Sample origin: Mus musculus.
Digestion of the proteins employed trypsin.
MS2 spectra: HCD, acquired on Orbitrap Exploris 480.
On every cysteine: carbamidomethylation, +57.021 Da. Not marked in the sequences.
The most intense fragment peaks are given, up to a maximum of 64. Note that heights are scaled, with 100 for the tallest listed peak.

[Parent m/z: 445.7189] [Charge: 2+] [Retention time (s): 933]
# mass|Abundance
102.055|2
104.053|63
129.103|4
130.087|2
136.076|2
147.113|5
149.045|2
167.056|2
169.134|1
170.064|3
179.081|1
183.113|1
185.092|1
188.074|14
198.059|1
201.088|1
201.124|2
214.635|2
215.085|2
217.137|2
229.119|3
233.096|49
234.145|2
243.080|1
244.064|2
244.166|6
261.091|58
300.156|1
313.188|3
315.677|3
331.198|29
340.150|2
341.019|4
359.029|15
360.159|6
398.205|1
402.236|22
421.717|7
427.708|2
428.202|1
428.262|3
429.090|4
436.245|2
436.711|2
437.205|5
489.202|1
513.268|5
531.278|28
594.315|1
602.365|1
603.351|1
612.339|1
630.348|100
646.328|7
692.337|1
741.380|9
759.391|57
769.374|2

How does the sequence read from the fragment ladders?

Precursor (2+) at m/z 445.7189: neutral mass 889.423 Da.

From a start of water plus a proton (19.018), the y ions read from the C-terminal end:
y1 147.113: +128.095 = K
y2 234.145: +87.032 = S
y3 331.198: +97.053 = P
y4 402.236: +71.038 = A
y5 531.278: +129.042 = E
y6 630.348: +99.070 = V
y7 759.391: +129.043 = E
Final y -> MH+: 131.04 = M

The b series goes from the N-terminus, and its starting value is a proton (1.007):
b2 261.091: +260.084 = maybe E + M; order not shown
b3 360.159: +99.068 = V
b4 489.202: +129.043 = E

Spectrum assigned to MEVEAPSK (calc. 889.422 Da).

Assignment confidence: firm
Peaks accounted for:
* 147.113 = y1
* 234.145 = y2
* 331.198 = y3
* 402.236 = y4
* 531.278 = y5
* 630.348 = y6
* 315.677 = y6(2+)
* 759.391 = y7
* 261.091 = b2
* 360.159 = b3
* 489.202 = b4
* 129.103 = y1-H2O
* 130.087 = y1-NH3
* 313.188 = y3-H2O
* 513.268 = y5-H2O
* 612.339 = y6-H2O
* 741.380 = y7-H2O
* 243.080 = b2-H2O
* 233.096 = a2
* 436.711 = parent-H2O(2+)
* 437.205 = parent-NH3(2+)
* 185.092 = internal PS
* 201.088 = internal EA
* 201.124 = internal EV-CO
* 229.119 = internal EV
* 300.156 = internal VEA
* 102.055 = imm. E
* 104.053 = imm. M